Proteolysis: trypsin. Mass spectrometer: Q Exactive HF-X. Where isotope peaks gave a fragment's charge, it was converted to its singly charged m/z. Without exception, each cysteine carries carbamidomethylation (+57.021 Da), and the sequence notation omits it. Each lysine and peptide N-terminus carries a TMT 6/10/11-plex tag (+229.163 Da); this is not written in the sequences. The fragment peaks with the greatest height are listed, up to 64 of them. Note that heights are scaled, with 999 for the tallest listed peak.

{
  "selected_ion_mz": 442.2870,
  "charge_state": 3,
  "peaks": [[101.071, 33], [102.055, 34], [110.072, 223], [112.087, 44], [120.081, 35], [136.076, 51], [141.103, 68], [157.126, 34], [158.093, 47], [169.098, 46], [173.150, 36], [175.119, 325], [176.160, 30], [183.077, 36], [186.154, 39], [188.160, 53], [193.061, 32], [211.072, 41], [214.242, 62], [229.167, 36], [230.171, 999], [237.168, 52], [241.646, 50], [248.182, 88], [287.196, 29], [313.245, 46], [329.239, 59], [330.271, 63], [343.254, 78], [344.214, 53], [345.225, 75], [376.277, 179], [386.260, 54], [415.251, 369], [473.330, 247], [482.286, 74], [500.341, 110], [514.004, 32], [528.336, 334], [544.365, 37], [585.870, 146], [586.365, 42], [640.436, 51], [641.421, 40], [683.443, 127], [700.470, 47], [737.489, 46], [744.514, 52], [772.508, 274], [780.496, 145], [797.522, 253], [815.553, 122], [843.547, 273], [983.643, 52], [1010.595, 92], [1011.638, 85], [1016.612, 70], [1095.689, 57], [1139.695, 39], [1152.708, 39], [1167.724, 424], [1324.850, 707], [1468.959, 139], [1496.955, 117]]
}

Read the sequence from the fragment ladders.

Precursor m/z 442.2870, charge 3+, neutral mass 1323.839 Da.

y series, C-terminal end first, starting from the mass of water plus a proton (19.018):
y1 175.119: +156.101 = R
y ion 700.470: +525.351 = a gap, left open
y ion 797.522: +97.052 = P
Intact peptide (MH+) less the final y ion: 527.32 = a gap, left open

Stepping through the b ions from the N-terminus, beginning from a proton (1.007):
b1 287.196: +286.189 = G with the terminal +229.16
b2 344.214: +57.018 = G
b3 415.251: +71.037 = A
b4 528.336: +113.085 = L/I

These singly charged ions give only part of the sequence: GGALP<gap 525.351>R. Read L as L or I.

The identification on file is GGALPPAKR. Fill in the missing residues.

The gap of 525.351 is PAK[TMT6plex], calculated 525.348.
Total: 1323.839 Da calculated, 1323.839 Da from the precursor.

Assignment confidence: 99%
Fragment assignments:
230.17  cleaved tag
1324.85  p
415.25  b3
528.34  b4
175.12  y1
797.52  y5
780.50  y5-NH3
683.44  y4-NH3
500.34  a4
344.21  b2
700.47  y4
158.09  y1-NH3
112.09  Imm-R-NH3
287.20  b1